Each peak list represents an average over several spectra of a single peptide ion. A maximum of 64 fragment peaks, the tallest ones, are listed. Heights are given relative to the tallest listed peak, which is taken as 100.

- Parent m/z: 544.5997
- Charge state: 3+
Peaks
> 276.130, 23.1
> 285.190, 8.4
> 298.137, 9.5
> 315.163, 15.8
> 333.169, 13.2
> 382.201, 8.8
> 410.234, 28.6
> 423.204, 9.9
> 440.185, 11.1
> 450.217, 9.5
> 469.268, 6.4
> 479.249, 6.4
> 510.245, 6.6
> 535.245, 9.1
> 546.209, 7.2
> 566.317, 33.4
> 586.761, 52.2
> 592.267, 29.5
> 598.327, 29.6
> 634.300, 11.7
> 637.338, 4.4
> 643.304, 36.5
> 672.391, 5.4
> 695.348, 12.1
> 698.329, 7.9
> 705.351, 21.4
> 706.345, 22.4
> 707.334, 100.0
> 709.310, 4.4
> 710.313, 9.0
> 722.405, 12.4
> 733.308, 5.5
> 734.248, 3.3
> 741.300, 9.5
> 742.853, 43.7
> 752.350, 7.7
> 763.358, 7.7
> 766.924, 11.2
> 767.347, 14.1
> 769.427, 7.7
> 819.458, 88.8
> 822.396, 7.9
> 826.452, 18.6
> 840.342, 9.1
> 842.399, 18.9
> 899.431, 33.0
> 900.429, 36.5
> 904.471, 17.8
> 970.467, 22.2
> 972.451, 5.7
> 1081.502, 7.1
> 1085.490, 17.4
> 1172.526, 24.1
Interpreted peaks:
y3 +EGK 333.169
y5 +C[Carbamidomethyl]V 592.267
y6 +I 705.351
y7 +H 842.399
y8 +G 899.431
y8^2+ 450.217
y9 +A 970.467
y10 +D 1085.490
y11 +S 1172.526
y11^2+ 586.761
y12^2+ +L 643.304
y14^2+ +GA 707.334
y15^2+ +A 742.853
b3 +FAG 276.130
y3-18 315.163
y12-18^2+ 634.300
y14-18^2+ 698.329
int(HIC[Carbamidomethyl]V) 510.245
y8 M+1 900.429
Assignment: FAGALSDAGHIC[Carbamidomethyl]VEGK
ID confidence: 0.99
Modified residues: carbamidomethylation on C12
Elemental formula: C70H110N20O23S
Residues whose order the peaks leave open: C12-V13, E14-K16

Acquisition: The sample is from Zea mays. Fragmentation was carried out by CID.